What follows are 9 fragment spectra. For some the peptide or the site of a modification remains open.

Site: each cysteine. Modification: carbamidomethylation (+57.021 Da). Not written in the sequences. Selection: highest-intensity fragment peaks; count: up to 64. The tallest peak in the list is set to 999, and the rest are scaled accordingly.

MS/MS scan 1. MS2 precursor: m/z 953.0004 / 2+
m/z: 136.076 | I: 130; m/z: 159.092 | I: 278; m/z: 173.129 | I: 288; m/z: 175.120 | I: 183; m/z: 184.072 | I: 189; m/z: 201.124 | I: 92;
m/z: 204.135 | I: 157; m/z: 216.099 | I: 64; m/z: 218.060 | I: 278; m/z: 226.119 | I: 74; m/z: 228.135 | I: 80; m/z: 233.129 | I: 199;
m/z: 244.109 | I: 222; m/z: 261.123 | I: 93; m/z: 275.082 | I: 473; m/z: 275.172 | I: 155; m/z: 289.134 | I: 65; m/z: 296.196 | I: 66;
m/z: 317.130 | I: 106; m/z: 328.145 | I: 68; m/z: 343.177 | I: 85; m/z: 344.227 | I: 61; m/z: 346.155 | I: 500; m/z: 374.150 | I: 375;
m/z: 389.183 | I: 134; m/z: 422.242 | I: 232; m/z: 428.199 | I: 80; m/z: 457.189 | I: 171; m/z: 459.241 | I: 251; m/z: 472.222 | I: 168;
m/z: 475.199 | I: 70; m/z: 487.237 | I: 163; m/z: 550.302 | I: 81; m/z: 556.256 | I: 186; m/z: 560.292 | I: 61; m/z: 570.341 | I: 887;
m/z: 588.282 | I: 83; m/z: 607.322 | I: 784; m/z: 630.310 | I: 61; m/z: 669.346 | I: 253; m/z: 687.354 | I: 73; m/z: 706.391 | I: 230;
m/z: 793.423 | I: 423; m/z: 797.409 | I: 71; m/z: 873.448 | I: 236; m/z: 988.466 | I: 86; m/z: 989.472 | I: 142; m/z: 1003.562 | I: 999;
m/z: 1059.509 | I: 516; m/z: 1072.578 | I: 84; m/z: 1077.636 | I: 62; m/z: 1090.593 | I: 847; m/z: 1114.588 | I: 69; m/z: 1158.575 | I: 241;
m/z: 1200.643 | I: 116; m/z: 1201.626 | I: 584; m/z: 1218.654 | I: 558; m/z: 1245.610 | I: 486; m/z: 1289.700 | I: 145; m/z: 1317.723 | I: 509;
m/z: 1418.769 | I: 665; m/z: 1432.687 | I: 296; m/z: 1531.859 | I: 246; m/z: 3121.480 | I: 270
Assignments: {"173.129": "int TV-CO", "201.124": "int TV", "204.135": "y2+", "216.099": "int QS", "218.060": "b2+", "228.135": "int VQ", "275.082": "b3+", "275.172": "y3+", "317.130": "int CGV", "346.155": "a4+", "374.150": "b4+", "422.242": "y4+", "459.241": "a5+", "487.237": "b5+", "550.302": "y5+", "560.292": "a6+", "588.282": "b6+", "607.322": "y6+", "669.346": "b7-H2O+", "687.354": "b7+", "706.391": "y7+", "793.423": "y8+", "797.409": "b8-H2O+", "1003.562": "y10+", "1072.578": "y11-H2O+", "1090.593": "y11+", "1200.643": "y12-H2O+", "1201.626": "y12-NH3+", "1218.654": "y12+", "1317.723": "y13+", "1418.769": "y14+", "1531.859": "y15+"}
Rank 1: GCGVLTVQSPLSVGQFAGK
Certainty: very high, 99%
Also possible: none close

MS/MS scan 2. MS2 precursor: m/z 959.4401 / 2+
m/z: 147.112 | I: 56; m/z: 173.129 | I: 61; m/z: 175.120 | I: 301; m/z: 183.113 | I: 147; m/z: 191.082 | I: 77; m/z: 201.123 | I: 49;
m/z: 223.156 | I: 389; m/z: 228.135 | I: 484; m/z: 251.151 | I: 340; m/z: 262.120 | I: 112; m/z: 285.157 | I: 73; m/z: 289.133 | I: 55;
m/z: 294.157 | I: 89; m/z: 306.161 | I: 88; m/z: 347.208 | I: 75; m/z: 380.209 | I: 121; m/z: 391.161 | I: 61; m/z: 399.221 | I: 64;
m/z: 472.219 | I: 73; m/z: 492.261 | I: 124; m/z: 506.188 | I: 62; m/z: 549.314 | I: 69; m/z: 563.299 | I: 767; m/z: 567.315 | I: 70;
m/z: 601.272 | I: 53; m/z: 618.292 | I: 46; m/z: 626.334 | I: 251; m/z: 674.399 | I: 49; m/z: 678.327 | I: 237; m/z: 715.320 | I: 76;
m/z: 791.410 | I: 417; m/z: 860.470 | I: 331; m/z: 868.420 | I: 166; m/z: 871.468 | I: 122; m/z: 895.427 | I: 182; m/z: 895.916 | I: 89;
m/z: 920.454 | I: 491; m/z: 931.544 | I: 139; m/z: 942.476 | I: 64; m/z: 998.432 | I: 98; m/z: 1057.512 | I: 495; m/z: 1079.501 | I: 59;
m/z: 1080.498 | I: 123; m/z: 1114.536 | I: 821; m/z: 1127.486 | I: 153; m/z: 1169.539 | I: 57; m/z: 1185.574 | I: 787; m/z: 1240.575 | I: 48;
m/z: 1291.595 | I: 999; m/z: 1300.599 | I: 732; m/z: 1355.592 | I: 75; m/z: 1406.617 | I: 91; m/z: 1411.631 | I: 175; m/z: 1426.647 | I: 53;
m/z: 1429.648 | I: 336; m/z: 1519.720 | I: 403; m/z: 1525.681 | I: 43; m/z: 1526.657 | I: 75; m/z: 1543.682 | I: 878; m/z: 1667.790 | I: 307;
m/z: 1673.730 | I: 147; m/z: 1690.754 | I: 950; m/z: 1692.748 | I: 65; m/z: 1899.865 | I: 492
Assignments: {"175.120": "y1+", "228.135": "b3+", "262.120": "int FN", "289.133": "y2-NH3+", "306.161": "y2+", "391.161": "int FNE", "472.219": "b5-NH3+", "492.261": "y4+", "506.188": "int FNED", "563.299": "y5+", "618.292": "b6+", "678.327": "y6+", "715.320": "y13++", "791.410": "y7+", "920.454": "y8+", "998.432": "b10+", "1057.512": "y9+", "1114.536": "y10+", "1127.486": "b11+", "1185.574": "y11+", "1240.575": "b12+", "1300.599": "y12+", "1355.592": "b13+", "1411.631": "y13-H2O+", "1429.648": "y13+", "1525.681": "y14-H2O+", "1526.657": "y14-NH3+", "1543.682": "y14+", "1673.730": "y15-NH3+", "1690.754": "y15+"}
Rank 1: GAVFNEDAGHELDASVMR
Certainty: very high, 99%
Also possible: none close

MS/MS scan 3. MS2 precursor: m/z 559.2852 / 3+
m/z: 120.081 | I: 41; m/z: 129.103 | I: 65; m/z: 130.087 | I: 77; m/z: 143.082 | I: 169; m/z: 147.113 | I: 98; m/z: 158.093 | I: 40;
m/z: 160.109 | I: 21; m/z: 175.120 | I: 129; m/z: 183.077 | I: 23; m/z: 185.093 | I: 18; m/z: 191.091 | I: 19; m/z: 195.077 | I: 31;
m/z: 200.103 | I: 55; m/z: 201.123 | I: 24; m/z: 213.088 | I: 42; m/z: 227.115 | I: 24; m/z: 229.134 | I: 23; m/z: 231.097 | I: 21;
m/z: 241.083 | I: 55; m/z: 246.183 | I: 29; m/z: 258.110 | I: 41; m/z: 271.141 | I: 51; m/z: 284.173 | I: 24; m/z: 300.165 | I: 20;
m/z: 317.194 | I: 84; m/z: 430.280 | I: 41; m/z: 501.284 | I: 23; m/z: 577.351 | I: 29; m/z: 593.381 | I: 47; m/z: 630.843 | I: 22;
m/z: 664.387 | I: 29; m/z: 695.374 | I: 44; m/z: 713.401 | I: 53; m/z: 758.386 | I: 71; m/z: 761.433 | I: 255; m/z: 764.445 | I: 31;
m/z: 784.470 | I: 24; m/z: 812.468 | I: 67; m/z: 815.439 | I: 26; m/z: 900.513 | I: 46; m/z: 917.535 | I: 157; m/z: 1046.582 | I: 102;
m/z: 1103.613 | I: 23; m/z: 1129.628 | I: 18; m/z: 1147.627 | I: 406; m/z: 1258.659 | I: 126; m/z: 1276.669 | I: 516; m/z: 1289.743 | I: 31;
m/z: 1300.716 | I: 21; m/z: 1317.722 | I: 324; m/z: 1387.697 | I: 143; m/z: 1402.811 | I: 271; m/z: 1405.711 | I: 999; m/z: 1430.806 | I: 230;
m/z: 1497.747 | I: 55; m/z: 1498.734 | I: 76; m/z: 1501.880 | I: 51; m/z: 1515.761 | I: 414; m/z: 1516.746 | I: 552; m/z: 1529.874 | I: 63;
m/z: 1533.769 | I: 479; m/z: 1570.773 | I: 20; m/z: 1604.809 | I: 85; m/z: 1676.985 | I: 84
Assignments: {"120.081": "Imm-F", "143.082": "b2+", "158.093": "y1-NH3+", "175.120": "y1+", "185.093": "int PS", "200.103": "int AQ", "213.088": "int ET-H2O", "231.097": "int ET", "258.110": "int QE", "271.141": "b3+", "300.165": "y3-NH3+", "317.194": "y3+", "430.280": "y4+", "577.351": "y5+", "664.387": "y6+", "758.386": "y13-H2O++", "761.433": "y7+", "900.513": "y8-NH3+", "917.535": "y8+", "1046.582": "y9+", "1147.627": "y10+", "1258.659": "y11-H2O+", "1276.669": "y11+", "1387.697": "y12-H2O+", "1405.711": "y12+", "1515.761": "y13-H2O+", "1516.746": "y13-NH3+", "1533.769": "y13+", "1604.809": "y14+"}
Rank 1: AAQEETERPSFIAAR
Certainty: very high, 99%
Also possible: none close

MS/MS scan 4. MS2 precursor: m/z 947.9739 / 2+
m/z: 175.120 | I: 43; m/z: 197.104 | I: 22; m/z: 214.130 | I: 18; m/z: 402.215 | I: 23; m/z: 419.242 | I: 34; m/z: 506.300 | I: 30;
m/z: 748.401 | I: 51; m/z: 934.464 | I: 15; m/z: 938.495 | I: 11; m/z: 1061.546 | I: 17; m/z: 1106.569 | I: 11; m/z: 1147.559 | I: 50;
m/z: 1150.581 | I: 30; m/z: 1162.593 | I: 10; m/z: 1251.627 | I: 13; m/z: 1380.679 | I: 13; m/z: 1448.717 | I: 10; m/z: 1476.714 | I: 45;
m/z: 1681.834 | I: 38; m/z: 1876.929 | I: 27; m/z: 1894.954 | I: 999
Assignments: {"175.120": "y1+", "197.104": "b2-NH3+", "214.130": "b2+", "402.215": "y3-NH3+", "419.242": "y3+", "748.401": "y6+", "934.464": "y8+", "1147.559": "b11+", "1380.679": "y12+", "1448.717": "a14+", "1476.714": "b14+", "1681.834": "y15+", "1894.954": "precursor+"}
Rank 1: GRPGFAFVEADVTEPFR
Certainty: high, 90%
Also possible: none close

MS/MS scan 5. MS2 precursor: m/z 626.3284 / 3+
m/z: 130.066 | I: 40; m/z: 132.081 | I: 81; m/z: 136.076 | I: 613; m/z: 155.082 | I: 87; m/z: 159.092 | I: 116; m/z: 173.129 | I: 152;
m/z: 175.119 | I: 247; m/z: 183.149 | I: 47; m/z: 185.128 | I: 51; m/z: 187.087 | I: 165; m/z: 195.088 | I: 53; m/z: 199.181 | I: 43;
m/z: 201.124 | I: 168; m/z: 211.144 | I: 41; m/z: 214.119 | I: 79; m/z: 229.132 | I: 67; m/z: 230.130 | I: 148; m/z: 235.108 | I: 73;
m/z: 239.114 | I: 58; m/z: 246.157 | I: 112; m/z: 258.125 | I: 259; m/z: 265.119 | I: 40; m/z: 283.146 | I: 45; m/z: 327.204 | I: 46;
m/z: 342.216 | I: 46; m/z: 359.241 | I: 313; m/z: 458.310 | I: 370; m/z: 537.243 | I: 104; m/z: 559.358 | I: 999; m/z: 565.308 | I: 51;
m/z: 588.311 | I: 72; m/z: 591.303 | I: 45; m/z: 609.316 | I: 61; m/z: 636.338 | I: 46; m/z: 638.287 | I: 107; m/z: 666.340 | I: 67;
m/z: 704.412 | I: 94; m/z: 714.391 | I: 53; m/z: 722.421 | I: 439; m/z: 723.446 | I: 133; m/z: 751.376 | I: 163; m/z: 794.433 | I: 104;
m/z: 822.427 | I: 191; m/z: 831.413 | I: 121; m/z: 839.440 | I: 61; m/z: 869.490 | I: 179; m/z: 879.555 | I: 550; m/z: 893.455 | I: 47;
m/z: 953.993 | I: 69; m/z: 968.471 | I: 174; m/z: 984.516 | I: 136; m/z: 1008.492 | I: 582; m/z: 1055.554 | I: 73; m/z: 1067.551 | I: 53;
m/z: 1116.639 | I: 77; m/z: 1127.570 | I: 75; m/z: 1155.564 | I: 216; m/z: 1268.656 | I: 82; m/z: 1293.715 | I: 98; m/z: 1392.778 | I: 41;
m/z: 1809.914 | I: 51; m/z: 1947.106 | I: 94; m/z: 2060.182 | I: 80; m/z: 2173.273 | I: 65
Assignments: {"136.076": "Imm-Y", "159.092": "Imm-W", "173.129": "int TV-CO", "175.119": "y1+", "185.128": "int LA", "195.088": "int HG", "201.124": "int TV", "214.119": "int GGV", "229.132": "y2-NH3+", "230.130": "a2+", "239.114": "int TH", "246.157": "y2+", "258.125": "b2+", "265.119": "int YT", "342.216": "y3-NH3+", "359.241": "y3+", "458.310": "y4+", "559.358": "y5+", "591.303": "b5-H2O+", "609.316": "b5+", "666.340": "b6+", "704.412": "y6-H2O+", "722.421": "y6+", "794.433": "a8+", "822.427": "b8+", "869.490": "y7+", "984.516": "y8+", "1008.492": "b10+", "1055.554": "y9+", "1127.570": "a11+", "1155.564": "b11+", "1268.656": "y12+"}
Rank 1: AWITHGGVADFYTVLAR
Certainty: very high, 99%
Also possible: none close

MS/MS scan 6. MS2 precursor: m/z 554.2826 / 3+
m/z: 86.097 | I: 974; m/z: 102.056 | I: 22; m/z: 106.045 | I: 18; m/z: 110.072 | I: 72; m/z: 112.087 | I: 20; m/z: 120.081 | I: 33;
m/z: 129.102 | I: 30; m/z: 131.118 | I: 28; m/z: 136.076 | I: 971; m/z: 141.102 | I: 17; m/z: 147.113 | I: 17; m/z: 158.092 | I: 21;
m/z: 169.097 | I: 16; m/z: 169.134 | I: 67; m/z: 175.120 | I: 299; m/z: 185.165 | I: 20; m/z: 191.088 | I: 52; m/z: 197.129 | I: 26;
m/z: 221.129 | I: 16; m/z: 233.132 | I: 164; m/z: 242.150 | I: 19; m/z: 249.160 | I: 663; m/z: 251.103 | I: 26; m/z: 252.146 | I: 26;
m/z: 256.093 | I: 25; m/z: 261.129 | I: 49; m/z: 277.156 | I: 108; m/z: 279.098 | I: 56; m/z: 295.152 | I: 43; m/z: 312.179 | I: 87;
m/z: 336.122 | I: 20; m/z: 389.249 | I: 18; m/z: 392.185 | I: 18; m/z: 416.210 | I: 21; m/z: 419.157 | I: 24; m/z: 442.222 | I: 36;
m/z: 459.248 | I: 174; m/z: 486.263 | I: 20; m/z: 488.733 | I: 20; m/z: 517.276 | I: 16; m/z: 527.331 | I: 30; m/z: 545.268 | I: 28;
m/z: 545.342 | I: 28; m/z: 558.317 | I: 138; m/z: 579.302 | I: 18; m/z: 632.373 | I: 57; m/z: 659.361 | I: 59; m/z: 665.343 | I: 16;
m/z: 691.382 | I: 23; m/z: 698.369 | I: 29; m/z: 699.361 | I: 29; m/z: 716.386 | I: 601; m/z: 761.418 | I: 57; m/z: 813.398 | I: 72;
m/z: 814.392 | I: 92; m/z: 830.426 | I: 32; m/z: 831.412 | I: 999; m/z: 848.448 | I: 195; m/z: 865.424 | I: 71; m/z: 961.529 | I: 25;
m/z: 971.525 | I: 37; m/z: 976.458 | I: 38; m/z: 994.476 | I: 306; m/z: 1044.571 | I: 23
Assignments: {"86.097": "Imm-L/I", "110.072": "Imm-H", "120.081": "Imm-F", "129.102": "y1-H2O+", "147.113": "y1+", "392.185": "b3+", "698.369": "y6-H2O+", "699.361": "y6-NH3+", "716.386": "y6+", "813.398": "b8-H2O+", "830.426": "y7+", "831.412": "b8+"}
Rank 1: [+42.0106]-TFTPVSGVNLSHMTK
Certainty: moderate, 75%
Also possible: none close

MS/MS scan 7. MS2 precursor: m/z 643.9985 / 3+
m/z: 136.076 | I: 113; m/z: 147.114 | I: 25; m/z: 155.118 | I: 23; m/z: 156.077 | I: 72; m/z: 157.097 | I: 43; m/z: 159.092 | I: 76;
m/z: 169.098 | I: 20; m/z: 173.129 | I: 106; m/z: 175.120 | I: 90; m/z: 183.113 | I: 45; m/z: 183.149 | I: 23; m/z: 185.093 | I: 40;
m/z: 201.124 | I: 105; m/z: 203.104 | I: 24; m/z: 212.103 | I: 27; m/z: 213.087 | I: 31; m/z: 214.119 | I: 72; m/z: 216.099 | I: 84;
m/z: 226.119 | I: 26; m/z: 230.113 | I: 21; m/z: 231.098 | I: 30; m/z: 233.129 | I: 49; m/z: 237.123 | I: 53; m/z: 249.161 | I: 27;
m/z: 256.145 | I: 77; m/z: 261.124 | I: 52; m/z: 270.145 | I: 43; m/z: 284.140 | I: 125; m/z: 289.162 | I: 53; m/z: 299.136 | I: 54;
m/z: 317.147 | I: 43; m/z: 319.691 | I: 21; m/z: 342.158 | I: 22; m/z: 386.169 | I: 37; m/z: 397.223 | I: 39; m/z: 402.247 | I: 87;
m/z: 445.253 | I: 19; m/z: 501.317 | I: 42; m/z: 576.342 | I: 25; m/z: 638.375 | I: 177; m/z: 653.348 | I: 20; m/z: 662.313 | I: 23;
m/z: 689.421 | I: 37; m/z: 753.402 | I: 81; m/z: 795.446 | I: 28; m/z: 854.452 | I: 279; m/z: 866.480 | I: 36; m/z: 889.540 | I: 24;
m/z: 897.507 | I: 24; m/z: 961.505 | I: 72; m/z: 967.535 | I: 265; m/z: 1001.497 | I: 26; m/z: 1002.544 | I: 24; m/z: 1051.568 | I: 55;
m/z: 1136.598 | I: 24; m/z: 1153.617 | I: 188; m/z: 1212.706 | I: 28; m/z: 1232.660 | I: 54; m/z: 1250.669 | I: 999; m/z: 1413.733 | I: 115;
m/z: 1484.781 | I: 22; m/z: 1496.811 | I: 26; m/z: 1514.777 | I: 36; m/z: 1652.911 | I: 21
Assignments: {"136.076": "Imm-Y", "159.092": "Imm-W", "173.129": "a2+", "175.120": "y1+", "183.113": "b2-H2O+", "201.124": "b2+", "212.103": "int QT-H2O", "216.099": "int SQ", "230.113": "int QT", "233.129": "int YP-CO", "256.145": "int PW-CO", "261.124": "int YP", "270.145": "b3-H2O+", "284.140": "int PW", "289.162": "y3+", "299.136": "int SQT-H2O", "317.147": "int SQT", "319.691": "y6++", "397.223": "int PWL", "402.247": "y4+", "501.317": "y5+", "638.375": "y6+", "662.313": "b6-H2O+", "753.402": "y7+", "854.452": "y8+", "967.535": "y9+", "1136.598": "y10-NH3+", "1153.617": "y10+", "1232.660": "y11-H2O+", "1250.669": "y11+", "1413.733": "y12+", "1514.777": "y13+"}
Rank 1: LSSQTYPWLTDHVLGGR
Certainty: very high, 99%
Also possible: none close

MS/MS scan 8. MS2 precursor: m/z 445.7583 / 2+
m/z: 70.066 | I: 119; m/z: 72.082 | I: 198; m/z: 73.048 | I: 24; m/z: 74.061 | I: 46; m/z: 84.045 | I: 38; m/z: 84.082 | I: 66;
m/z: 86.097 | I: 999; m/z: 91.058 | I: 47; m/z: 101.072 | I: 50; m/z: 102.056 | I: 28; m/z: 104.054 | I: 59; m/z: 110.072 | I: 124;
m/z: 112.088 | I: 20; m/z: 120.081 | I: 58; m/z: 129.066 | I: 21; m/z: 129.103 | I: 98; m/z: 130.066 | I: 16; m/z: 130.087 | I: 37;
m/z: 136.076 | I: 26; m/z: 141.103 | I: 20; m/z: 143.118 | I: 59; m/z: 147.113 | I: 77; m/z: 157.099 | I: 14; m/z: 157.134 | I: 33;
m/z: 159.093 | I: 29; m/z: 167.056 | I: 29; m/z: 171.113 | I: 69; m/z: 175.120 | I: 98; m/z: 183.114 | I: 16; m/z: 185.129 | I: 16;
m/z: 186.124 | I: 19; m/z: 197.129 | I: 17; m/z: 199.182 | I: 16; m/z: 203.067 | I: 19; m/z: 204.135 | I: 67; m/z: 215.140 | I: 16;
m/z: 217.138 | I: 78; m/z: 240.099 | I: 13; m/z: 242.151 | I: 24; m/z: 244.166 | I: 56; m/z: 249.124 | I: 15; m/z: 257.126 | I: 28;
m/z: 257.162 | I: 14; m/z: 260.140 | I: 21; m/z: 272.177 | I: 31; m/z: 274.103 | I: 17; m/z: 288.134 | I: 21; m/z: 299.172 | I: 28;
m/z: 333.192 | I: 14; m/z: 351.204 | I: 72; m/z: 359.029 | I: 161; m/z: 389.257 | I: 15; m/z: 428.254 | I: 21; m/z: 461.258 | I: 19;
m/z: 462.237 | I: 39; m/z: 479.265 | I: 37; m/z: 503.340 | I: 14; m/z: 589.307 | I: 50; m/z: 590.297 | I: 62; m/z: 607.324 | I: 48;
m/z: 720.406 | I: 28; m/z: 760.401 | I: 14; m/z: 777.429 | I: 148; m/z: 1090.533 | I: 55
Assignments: {"84.045": "Imm-Q-NH3", "84.082": "Imm-K-NH3", "86.097": "Imm-L/I", "101.072": "Imm-Q", "120.081": "Imm-F", "129.103": "y1-H2O+", "130.087": "y1-NH3+", "143.118": "a2+", "147.113": "y1+", "171.113": "b2+", "186.124": "y2-H2O+", "204.135": "y2+", "242.151": "int LQ", "257.126": "int QQ", "299.172": "int GLQ", "333.192": "y3-H2O+", "351.204": "y3+", "462.237": "y4-NH3+", "479.265": "y4+", "590.297": "y5-NH3+", "607.324": "y5+", "720.406": "y6+", "760.401": "y7-NH3+", "777.429": "y7+"}
Rank 1: LGLQQFGK
Certainty: very high, 99%
Also possible: none close

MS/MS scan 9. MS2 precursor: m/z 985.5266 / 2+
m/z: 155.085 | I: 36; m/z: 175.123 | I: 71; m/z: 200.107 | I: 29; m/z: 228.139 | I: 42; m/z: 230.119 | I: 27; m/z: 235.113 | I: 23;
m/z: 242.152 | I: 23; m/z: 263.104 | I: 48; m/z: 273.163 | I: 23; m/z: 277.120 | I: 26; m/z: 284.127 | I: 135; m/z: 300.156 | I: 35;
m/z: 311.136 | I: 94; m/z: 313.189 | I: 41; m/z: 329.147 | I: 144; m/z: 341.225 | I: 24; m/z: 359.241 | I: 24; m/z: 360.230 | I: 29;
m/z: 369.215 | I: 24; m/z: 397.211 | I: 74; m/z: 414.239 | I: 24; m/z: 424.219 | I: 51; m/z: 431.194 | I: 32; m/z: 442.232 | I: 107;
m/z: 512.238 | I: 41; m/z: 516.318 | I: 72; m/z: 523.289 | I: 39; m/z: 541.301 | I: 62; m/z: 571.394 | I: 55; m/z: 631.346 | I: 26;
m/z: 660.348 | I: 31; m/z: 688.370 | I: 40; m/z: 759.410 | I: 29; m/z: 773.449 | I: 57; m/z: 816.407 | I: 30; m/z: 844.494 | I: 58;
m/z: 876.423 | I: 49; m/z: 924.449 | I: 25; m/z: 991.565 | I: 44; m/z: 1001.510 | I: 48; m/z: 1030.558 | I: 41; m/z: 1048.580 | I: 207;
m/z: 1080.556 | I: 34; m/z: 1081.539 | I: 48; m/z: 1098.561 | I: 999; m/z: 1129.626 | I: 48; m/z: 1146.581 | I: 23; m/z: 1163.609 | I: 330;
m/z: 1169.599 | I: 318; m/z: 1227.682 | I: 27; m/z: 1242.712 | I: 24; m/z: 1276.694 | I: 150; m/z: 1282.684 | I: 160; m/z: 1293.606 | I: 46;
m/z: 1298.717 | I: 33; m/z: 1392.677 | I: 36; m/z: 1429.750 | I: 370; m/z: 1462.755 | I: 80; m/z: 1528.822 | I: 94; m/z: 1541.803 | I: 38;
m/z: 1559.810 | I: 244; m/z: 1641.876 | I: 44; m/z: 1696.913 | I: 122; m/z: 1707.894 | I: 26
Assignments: {"242.152": "int QL", "311.136": "b3-H2O+", "313.189": "int AQL", "329.147": "b3+", "360.230": "int LVF", "414.239": "a4+", "424.219": "b4-H2O+", "442.232": "b4+", "516.318": "y4+", "523.289": "b5-H2O+", "541.301": "b5+", "631.346": "y5+", "688.370": "b6+", "1001.510": "y8+", "1048.580": "b10-H2O+", "1080.556": "y9-H2O+", "1081.539": "y9-NH3+", "1098.561": "y9+", "1169.599": "y10+", "1282.684": "y11+", "1429.750": "y12+", "1528.822": "y13+"}
Rank 1: EAQLVFLAPPSWDELVR
Certainty: very high, 99%
Also possible: none close

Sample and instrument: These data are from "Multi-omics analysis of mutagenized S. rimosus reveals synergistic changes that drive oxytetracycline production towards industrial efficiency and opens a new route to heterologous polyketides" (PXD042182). The sample comes from Streptomyces rimosus subsp. rimosus. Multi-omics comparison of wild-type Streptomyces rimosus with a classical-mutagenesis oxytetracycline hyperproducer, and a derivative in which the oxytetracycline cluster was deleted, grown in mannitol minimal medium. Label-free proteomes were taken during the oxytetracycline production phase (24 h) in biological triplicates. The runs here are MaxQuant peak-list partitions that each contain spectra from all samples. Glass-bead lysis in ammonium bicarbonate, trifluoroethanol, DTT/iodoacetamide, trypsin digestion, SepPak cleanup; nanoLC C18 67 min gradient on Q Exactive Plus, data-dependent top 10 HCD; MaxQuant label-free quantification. Enzymatic digestion was performed using trypsin. Fragments with a clear isotope pattern were recalculated as singly charged ions.